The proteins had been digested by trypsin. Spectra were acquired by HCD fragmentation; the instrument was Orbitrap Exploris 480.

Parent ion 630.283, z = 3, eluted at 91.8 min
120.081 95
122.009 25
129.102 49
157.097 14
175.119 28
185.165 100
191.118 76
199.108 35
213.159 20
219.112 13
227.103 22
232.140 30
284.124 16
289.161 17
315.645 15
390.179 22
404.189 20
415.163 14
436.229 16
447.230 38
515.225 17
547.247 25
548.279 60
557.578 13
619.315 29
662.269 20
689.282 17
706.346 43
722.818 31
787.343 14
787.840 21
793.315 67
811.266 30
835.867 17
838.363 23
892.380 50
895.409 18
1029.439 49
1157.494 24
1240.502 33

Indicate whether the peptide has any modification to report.
Modifications to report: none.

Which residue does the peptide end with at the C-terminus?
Arginine, i.e. R.

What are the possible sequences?
AFPEGMVQHVMDEENR [secure]

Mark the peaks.
| m/z | ion |
|---|---|
| 120.081 | Imm-F |
| 191.118 | a2 |
| 793.315 | y6 |
| 892.380 | y7 |
| 1029.439 | y8 |
| 199.108 | int PE-CO |
| 722.818 | y12++ |
| 175.119 | y1 |
| 547.247 | y4 |
| 1157.494 | y9 |
| 227.103 | int PE |
| 787.840 | y13++ iso1 |
| 662.269 | y5 |
| 515.225 | y8++ |
| 835.867 | y14++ |
| 289.161 | y2 |
| 284.124 | int PEG |
| 787.343 | y13++ |
| 415.163 | int PEGM |
| 557.578 | y14+++ |
| 219.112 | b2 |
Likely co-fragmented peptide: VLGQLHGGPSSC[Methylthio]SATGTNR [z=3] - b2 213.159, y4 447.230, y5 548.279, y6 619.315, y7 706.346, y13 1240.502